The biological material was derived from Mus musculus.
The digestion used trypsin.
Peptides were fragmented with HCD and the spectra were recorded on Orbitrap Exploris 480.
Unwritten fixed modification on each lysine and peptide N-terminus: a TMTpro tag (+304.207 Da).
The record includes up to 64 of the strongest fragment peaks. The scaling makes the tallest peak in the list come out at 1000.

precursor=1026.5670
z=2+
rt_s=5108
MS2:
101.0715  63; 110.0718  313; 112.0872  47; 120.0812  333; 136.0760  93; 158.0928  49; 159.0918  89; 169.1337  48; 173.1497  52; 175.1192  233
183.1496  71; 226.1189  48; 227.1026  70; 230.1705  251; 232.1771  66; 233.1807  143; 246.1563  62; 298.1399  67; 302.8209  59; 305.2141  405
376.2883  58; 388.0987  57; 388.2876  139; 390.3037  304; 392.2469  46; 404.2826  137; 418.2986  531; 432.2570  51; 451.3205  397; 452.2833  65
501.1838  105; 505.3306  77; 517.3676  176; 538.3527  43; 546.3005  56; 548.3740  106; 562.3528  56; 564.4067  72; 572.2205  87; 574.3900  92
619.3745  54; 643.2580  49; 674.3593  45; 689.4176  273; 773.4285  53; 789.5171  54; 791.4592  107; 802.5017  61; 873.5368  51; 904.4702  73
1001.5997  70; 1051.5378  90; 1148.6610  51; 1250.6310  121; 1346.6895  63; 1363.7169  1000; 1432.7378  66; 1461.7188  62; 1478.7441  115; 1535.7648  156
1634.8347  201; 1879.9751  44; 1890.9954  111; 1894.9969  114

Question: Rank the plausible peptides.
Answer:
* IVGDLAQFMVQNGLSR - 99%

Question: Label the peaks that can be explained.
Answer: 1363.7169 y12, 418.2986 b1, 305.2141 cleaved tag, 120.0812 immonium F, 390.3037 a1, 689.4176 b4, 175.1192 y1, 1634.8347 y15, 517.3676 b2, 1535.7648 y14, 1250.6310 y11, 1478.7441 y13, 574.3900 b3, 1051.5378 y9, 904.4702 y8, 1001.5997 b7, 1346.6895 y12-NH3, 101.0715 immonium Q, 1461.7188 y13-NH3, 802.5017 b5, 546.3005 y5, 773.4285 y7, 873.5368 b6, 1148.6610 b8, 432.2570 y4, 158.0928 y1-NH3, 112.0872 immonium R-NH3, 674.3593 y6